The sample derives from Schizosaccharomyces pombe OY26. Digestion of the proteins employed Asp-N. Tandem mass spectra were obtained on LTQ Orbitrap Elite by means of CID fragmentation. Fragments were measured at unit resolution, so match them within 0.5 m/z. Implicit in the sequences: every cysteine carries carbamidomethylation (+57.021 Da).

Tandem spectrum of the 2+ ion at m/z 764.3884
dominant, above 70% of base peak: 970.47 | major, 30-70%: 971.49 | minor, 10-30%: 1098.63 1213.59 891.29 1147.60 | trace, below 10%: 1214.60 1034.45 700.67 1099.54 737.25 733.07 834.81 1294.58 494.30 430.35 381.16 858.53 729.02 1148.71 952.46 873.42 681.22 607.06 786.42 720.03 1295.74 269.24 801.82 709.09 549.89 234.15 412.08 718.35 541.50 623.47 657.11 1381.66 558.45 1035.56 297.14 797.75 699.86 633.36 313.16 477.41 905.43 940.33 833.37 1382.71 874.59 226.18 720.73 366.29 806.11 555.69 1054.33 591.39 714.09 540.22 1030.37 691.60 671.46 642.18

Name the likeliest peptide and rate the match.
AGSVDKPSYELFSK
Certainty: confident, 99%
Runners-up: n/a

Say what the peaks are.
234.15: y2
297.14: b4-18
381.16: y3
412.08: b5-18
494.30: y4
540.22: b6-18
549.89: y9^2+
623.47: y5
700.67: y12^2+
729.02: y13^2+
786.42: y6
873.42: y7
874.59: y7 isotope
905.43: b9
952.46: y8-18
970.47: y8
971.49: y8 isotope
1034.45: b10
1035.56: b10 isotope
1098.63: y9
1099.54: y9 isotope
1147.60: b11
1148.71: b11 isotope
1213.59: y10
1214.60: y10 isotope
1294.58: b12
1295.74: b12 isotope

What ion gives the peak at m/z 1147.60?
At m/z 1147.60 the ion is b11, which denotes the first 11 residues (AGSVDKPSYEL), charge 1+.